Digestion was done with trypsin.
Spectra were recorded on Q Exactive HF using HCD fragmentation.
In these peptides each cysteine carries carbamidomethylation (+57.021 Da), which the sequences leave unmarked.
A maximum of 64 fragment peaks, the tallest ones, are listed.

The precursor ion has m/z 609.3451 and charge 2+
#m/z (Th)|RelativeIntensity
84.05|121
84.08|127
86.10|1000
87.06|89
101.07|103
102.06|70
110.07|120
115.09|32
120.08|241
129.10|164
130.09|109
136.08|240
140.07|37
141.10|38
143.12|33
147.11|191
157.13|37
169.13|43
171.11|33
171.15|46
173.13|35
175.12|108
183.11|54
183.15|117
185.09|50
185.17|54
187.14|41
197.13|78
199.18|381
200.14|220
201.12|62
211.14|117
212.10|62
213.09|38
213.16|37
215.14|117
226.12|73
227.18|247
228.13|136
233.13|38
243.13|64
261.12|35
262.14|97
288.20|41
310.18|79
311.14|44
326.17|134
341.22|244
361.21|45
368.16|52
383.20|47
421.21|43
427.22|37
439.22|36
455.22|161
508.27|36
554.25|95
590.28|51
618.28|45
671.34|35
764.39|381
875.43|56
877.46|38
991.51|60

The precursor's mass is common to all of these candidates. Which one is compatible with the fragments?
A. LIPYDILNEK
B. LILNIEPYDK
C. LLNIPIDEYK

Choose C, LLNIPIDEYK.

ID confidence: confident
Assignments: 84.05: E-H2O immonium, 84.08: K-NH3 immonium, 86.10: L/I immonium, 87.06: N immonium, 102.06: E immonium, 129.10: y1-H2O, 130.09: y1-NH3, 136.08: Y immonium, 147.11: y1, 183.15: internal IP-CO, 199.18: a2, 200.14: internal LN-CO, 211.14: internal IP, 227.18: b2, 228.13: internal LN, 310.18: y2, 326.17: internal PID, 341.22: b3, 421.21: y3-H2O, 439.22: y3, 455.22: internal PIDE, 554.25: y4, 618.28: internal PIDEY, 764.39: y6, 877.46: y7, 991.51: y8